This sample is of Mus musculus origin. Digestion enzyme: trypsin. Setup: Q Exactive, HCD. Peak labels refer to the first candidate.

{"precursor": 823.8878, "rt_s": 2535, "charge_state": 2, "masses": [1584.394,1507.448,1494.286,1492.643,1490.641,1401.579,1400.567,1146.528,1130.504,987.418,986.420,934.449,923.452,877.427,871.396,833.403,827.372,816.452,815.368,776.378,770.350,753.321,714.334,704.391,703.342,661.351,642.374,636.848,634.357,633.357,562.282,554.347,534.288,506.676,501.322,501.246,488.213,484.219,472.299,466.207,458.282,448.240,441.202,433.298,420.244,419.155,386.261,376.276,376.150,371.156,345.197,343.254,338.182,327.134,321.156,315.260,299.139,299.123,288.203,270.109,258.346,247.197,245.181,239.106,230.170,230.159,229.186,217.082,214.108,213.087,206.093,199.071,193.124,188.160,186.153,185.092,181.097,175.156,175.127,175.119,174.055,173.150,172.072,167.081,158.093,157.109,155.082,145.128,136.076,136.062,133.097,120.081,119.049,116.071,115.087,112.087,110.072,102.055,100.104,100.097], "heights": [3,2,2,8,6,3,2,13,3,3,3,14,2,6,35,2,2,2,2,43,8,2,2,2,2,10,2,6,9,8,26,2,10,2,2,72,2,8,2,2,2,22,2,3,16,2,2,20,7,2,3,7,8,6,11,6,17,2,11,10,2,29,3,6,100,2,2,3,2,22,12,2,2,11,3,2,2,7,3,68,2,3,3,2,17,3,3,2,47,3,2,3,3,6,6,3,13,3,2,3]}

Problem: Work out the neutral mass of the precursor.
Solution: First m/z − 1.00728, then × 2: 1645.761 Da.

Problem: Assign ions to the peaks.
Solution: [(175.12, "y1"), (338.18, "y2"), (501.25, "y3"), (770.35, "y6"), (871.40, "y7"), (986.42, "y8"), (448.24, "b1"), (562.28, "b2"), (661.35, "b3"), (776.38, "b4"), (877.43, "b5"), (934.45, "b6"), (1146.53, "b8"), (157.11, "y1-H2O"), (158.09, "y1-NH3"), (321.16, "y2-NH3"), (484.22, "y3-NH3"), (753.32, "y6-NH3"), (420.24, "a1"), (534.29, "a2"), (633.36, "a3"), (815.37, "prec-NH3^2"), (155.08, "internal GP"), (185.09, "internal PD-CO"), (199.07, "internal DT-H2O"), (213.09, "internal PD"), (217.08, "internal DT"), (270.11, "internal GPD"), (299.14, "internal YY-CO"), (327.13, "internal YY"), (371.16, "internal DTGP"), (376.15, "internal PDY"), (112.09, "R-NH3 immonium"), (136.08, "Y immonium"), (230.17, "tag ion"), (987.42, "y8 iso1")]

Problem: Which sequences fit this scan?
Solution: {"[TMT6plex]-W[Dioxidation]NVDTGPDYYR": 0.90}

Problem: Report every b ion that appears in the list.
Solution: b1, b2, b3, b4, b5, b6 and b8.

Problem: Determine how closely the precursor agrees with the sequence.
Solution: m/z (calc) = 823.8860; error = +2.1 ppm.

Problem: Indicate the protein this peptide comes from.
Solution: Dual specificity phosphatase 29 (Dusp29, Q8BK84), residues 91 to 101.